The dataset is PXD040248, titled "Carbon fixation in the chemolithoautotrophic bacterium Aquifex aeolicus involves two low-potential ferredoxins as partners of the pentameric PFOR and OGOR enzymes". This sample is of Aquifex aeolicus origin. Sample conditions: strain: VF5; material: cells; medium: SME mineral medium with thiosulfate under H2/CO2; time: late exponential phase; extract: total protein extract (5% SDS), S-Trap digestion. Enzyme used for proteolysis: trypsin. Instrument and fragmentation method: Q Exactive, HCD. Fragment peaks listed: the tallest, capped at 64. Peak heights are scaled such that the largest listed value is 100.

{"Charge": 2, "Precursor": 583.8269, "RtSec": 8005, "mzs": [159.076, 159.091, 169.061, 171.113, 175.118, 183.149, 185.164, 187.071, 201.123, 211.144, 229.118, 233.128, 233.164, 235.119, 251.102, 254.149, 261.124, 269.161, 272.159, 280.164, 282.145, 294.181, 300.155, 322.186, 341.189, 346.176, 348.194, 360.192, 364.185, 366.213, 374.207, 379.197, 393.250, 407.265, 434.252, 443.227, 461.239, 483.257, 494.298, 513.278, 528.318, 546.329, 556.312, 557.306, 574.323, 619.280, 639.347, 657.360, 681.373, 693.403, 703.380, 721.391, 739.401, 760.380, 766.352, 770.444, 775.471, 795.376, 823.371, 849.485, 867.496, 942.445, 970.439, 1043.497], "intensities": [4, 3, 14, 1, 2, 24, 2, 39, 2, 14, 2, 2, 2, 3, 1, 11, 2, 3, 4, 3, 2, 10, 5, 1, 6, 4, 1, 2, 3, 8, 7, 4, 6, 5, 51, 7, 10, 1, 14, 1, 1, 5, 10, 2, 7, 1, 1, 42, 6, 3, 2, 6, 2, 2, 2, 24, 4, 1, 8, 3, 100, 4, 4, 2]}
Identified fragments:
| m/z | ion |
|---|---|
| 294.181 | y2 |
| 407.265 | y3 |
| 494.298 | y4 |
| 657.360 | y5 |
| 770.444 | y6 |
| 867.496 | y7 |
| 434.252 | y7++ |
| 187.071 | b2 |
| 300.155 | b3 |
| 760.380 | b7 |
| 639.347 | y5-H2O |
| 849.485 | y7-H2O |
| 169.061 | b2-H2O |
| 282.145 | b3-H2O |
| 379.197 | b4-H2O |
| 159.076 | a2 |
| 272.159 | a3 |
| 171.113 | internal-GI |
| 183.149 | internal-IP-CO |
| 201.123 | internal-SL |
| 211.144 | internal-IP |
| 251.102 | internal-YS |
| 346.176 | internal-LYS-H2O |
| 348.194 | internal-SLF |
| 364.185 | internal-LYS |
| 374.207 | internal-PLY |
| 461.239 | internal-PLYS |
| 574.323 | internal-PLYSL |
| 721.391 | internal-PLYSLF |
Proposed peptide: EGIPLYSLFK
Posterior probability: 0.99
Other contenders: nothing close
Formula: C57H87N11O15; Precursor mass error: +0.8 ppm; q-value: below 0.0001; Protein: Orotate phosphoribosyltransferase (pyrE, O67742); Organism: Aquifex aeolicus